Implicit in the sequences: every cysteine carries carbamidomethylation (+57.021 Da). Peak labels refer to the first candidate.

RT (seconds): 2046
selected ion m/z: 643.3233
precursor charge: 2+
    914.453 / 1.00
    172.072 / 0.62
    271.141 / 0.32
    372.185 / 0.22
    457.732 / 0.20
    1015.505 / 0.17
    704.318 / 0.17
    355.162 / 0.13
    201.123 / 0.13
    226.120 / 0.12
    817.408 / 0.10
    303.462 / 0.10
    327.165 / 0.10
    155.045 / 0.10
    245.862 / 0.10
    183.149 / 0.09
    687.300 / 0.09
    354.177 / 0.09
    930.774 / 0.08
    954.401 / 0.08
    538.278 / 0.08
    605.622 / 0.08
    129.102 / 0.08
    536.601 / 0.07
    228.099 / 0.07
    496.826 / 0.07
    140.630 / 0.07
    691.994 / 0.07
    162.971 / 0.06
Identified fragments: 129.10 = y1-H2O; 155.05 = b2-NH3; 172.07 = b2; 201.12 = VT internal; 271.14 = b3; 354.18 = b4-H2O; 355.16 = b4-NH3; 372.19 = b4; 457.73 = y8++; 687.30 = y6-NH3; 704.32 = y6; 817.41 = y7; 914.45 = y8; 1015.51 = y9
First choice: GNVTPIQQDEGK, 90%
Share of listed intensity explained: 73%
Bonds covered: 5 of 11
Source protein: Methionyl-tRNA formyltransferase (fmt, A0ABM5LW81)
Residues: 187-198
Organism: Bacillus atrophaeus
Residues whose order the peaks leave open: G1-N2, Q7-K12

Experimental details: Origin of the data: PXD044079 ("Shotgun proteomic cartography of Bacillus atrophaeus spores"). Origin (species): Bacillus atrophaeus ATCC 9372. Experimental condition: strain: ATCC 9372; material: spores; extract: SDS-PAGE single band, trypsin digest. Digest: trypsin. The instrument was Q Exactive HF.